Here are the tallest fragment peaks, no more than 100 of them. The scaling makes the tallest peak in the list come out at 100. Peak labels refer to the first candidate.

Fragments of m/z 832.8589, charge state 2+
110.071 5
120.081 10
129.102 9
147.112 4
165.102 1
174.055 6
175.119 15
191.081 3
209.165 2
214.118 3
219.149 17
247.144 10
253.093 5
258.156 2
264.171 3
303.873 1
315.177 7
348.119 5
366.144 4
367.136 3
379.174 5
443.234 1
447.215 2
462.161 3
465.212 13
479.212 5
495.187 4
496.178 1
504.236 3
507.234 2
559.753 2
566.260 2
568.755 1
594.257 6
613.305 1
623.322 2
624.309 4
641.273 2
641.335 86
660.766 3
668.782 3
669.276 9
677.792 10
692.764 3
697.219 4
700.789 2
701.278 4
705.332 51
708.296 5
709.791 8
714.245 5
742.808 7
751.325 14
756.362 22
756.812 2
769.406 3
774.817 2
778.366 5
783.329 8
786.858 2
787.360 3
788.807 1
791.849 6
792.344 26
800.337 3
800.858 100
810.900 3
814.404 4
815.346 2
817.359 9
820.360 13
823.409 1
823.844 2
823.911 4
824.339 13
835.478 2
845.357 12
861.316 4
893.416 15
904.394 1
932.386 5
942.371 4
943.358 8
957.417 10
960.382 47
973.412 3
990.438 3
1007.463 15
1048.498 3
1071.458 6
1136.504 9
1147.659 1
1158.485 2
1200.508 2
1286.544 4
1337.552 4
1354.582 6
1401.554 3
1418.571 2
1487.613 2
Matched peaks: {"175.119": "y1 +R", "379.174": "y3 +GM[+15.9949]", "507.234": "y4 +Q", "705.332": "y6 +PT", "820.360": "y7 +D", "957.417": "y8 +H", "479.212": "y8²⁺", "1071.458": "y9 +N", "1200.508": "y10 +E", "1418.571": "y11 +W[+31.9898]", "709.791": "y11²⁺", "783.329": "y12²⁺ +F", "247.144": "b2 +VF", "465.212": "b3 +W[+31.9898]", "594.257": "b4 +E", "708.296": "b5 +N", "845.357": "b6 +H", "960.382": "b7 +D", "1158.485": "b9 +PT", "1286.544": "b10 +Q", "258.156": "y2-CH4SO", "315.177": "y3-CH4SO", "443.234": "y4-CH4SO", "641.335": "y6-CH4SO", "756.362": "y7-CH4SO", "893.416": "y8-CH4SO", "447.215": "y8-CH4SO²⁺", "1007.463": "y9-CH4SO", "1136.504": "y10-CH4SO", "1354.582": "y11-CH4SO", "1401.554": "y11-NH3", "677.792": "y11-CH4SO²⁺", "700.789": "y11-H2O²⁺", "701.278": "y11-NH3²⁺", "751.325": "y12-CH4SO²⁺", "774.817": "y12-NH3²⁺", "942.371": "b7-H2O", "943.358": "b7-NH3", "219.149": "a2", "566.260": "a4", "817.359": "a6", "932.386": "a7", "800.858": "precursor-CH4SO²⁺", "823.844": "precursor-H2O²⁺", "824.339": "precursor-NH3²⁺", "367.136": "int(NHD)", "462.161": "int(W[+31.9898]EN)", "495.187": "int(FW[+31.9898]E)", "496.178": "int(ENHD)", "110.071": "immonium H", "120.081": "immonium F"}
Peptide candidates:
1. VFW[+31.9898]ENHDPTQGM[+15.9949]R (90%)
Molecular formula: C71H101N21O24S; Intensity explained: 77%; Bonds covered: 10 of 12; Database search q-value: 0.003; Organism: Homo sapiens; Measured neutral mass: 1663.703 Da

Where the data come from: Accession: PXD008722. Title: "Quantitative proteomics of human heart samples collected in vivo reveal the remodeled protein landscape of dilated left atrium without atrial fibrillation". Source species: Homo sapiens. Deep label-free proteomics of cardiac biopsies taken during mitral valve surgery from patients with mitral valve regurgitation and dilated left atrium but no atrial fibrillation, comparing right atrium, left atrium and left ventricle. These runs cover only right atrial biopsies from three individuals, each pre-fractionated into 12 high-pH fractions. Sample details: material: right atrium biopsy; clinical group: mitral valve regurgitation; fraction: 10. The enzyme used for digestion was trypsin. These are HCD spectra acquired on Q Exactive.